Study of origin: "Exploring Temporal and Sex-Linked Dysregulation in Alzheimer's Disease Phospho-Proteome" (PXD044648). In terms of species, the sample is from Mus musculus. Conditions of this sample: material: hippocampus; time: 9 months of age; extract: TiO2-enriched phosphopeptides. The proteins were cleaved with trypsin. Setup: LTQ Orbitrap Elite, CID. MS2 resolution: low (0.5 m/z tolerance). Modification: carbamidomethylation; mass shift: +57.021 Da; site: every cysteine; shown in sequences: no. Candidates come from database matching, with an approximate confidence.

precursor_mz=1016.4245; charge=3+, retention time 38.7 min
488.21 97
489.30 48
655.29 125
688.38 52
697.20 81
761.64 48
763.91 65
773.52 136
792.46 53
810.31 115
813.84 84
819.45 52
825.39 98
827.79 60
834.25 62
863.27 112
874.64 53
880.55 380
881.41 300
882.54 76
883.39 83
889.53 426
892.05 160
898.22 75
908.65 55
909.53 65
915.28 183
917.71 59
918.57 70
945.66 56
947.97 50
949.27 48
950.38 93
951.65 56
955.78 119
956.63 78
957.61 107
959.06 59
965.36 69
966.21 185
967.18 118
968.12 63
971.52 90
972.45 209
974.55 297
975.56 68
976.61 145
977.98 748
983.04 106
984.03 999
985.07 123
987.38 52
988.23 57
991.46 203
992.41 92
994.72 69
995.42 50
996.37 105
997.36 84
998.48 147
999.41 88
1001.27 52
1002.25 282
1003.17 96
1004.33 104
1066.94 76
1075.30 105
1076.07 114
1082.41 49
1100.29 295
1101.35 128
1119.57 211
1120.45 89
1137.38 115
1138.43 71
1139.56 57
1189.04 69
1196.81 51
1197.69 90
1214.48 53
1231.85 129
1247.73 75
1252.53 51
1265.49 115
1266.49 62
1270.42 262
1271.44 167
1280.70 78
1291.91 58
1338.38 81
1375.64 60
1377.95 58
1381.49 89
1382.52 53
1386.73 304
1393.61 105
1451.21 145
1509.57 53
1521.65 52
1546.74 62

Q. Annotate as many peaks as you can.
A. {"488.21": "y4", "655.29": "y5", "697.20": "b12 2+", "763.91": "y13 2+", "810.31": "b7", "825.39": "b14 2+", "827.79": "y14 2+", "863.27": "b8-H2O", "880.55": "b15-H2O 2+", "889.53": "b15 2+", "892.05": "y15 2+", "898.22": "y7", "915.28": "y8-H3PO4", "955.78": "y16 2+", "974.55": "b17 2+", "984.03": "precursor-H3PO4 3+", "991.46": "b9-H2O", "995.42": "y8-H2O", "996.37": "y8-NH3", "997.36": "y8-NH3 M+1", "1002.25": "y9-H3PO4", "1003.17": "y9-H3PO4 M+1", "1082.41": "y9-H2O", "1100.29": "y9", "1101.35": "y9 M+1", "1119.57": "y19 2+ or b10-H2O", "1137.38": "b10", "1138.43": "b10 M+1", "1231.85": "b22-H3PO4 2+", "1252.53": "y11-H2O", "1265.49": "b11", "1266.49": "b11 M+1", "1270.42": "y11", "1271.44": "y11 M+1", "1375.64": "b12-H2O", "1381.49": "y12-NH3", "1382.52": "y12-NH3 M+1", "1386.73": "b24 2+", "1393.61": "b12", "1521.65": "b13"}

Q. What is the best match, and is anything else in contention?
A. EHQASQEAQQQQQQQGLSDQDS[Phospho]PDEK
P(correct): 0.99
Other candidates: none in contention

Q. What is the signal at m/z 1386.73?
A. You are looking at b24 2+ at m/z 1386.73, which corresponds to the first 24 residues (EHQASQEAQQQQQQQGLSDQDSPD), charge 2+.

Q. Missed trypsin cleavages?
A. No site was missed.

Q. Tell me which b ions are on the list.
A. b7, b10, b11, b12, b13, b14, b15, b17 and b24.

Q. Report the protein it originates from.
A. Transmembrane and coiled-coil domains protein 2 (Tmcc2, Q80W04), residues 98 to 123.